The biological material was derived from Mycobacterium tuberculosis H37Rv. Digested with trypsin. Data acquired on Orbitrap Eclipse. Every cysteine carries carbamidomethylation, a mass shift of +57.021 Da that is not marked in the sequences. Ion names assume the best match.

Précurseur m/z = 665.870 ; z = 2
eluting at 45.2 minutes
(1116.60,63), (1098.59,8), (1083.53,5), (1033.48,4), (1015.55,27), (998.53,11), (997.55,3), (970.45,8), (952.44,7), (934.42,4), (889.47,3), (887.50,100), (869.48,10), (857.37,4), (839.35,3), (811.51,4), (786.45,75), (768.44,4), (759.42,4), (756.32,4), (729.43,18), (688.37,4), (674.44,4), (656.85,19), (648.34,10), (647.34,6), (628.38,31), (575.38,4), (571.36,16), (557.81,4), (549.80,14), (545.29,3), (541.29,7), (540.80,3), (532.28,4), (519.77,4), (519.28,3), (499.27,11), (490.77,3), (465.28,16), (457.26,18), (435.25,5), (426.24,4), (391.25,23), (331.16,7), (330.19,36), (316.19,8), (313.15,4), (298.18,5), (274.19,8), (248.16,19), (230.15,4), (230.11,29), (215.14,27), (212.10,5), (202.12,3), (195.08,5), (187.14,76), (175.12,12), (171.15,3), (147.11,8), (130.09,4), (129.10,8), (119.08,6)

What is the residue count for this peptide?
It has 13 residues.

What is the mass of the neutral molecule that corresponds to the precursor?
1329.725 Da. Working: subtract the proton mass 1.00728 from the m/z, then multiply by 2.

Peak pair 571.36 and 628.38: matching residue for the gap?
Between the peaks lies a gap of 57.02, matching glycine (G), for which the residue mass is 57.02.

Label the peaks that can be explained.
175.12 [y1 +R]; 274.19 [y2 +V]; 571.36 [y5 +PTV]; 628.38 [y6 +G]; 729.43 [y7 +T]; 786.45 [y8 +G]; 887.50 [y9 +T]; 1015.55 [y10 +Q]; 1116.60 [y11 +T]; 215.14 [b2 +TI]; 316.19 [b3 +T]; 545.29 [b5 +QT]; 768.44 [y8-H2O]; 869.48 [y9-H2O]; 435.25 [y9-H2O++]; 997.55 [y10-H2O]; 998.53 [y10-NH3]; 499.27 [y10-H2O++]; 1098.59 [y11-H2O]; 549.80 [y11-H2O++]; 298.18 [b3-H2O]; 426.24 [b4-H2O]; 187.14 [a2]; 202.12 [int. TQ-CO]; 212.10 [int. TQ-H2O]; 230.11 [int. TQ]; 313.15 [int. GTGP]; 331.16 [int. TQT]

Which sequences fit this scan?
1) TITQTGTGPTVVR (0.99)

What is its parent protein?
Possible flavoprotein (Rv2251, L0TBR2), residues 246 to 258.

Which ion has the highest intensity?
Assignment for m/z 887.50: y9, i.e. the last 9 residues (TGTGPTVVR), charge 1+.

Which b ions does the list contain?
b2, b3 and b5.

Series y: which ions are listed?
y1, y2, y5, y6, y7, y8, y9, y10 and y11.